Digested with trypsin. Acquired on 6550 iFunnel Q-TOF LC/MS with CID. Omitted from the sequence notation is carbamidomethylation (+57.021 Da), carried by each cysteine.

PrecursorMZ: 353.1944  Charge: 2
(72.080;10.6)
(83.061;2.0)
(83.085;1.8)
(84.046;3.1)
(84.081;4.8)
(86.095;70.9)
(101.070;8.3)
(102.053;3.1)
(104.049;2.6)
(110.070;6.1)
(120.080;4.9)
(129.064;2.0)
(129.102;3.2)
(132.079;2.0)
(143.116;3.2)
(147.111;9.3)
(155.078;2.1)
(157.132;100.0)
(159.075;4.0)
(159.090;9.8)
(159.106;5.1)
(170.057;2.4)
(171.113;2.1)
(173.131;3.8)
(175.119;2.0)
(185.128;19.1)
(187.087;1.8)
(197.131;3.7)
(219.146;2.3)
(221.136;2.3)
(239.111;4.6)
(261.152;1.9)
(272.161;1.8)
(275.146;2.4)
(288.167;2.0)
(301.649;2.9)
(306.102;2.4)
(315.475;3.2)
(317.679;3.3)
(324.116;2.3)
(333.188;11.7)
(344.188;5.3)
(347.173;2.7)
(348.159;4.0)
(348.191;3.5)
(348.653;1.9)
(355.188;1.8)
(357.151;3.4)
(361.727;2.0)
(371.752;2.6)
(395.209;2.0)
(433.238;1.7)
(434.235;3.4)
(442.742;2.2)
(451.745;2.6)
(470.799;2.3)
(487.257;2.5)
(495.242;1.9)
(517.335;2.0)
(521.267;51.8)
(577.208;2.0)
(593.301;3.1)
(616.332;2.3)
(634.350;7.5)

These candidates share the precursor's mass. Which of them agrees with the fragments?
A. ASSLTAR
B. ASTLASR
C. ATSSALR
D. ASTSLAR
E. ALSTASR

E
Matched b and y ions stand at 4 for A, 5 for B, 3 for C, 4 for D and 8 for E.

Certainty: 0.90
Peak identities:
* 86.095 = immonium L/I
* 157.132 = a2
* 159.075 = internal AS
* 175.119 = y1
* 185.128 = b2
* 272.161 = b3
* 317.679 = y6^2+
* 333.188 = y3
* 434.235 = y4
* 521.267 = y5
* 634.350 = y6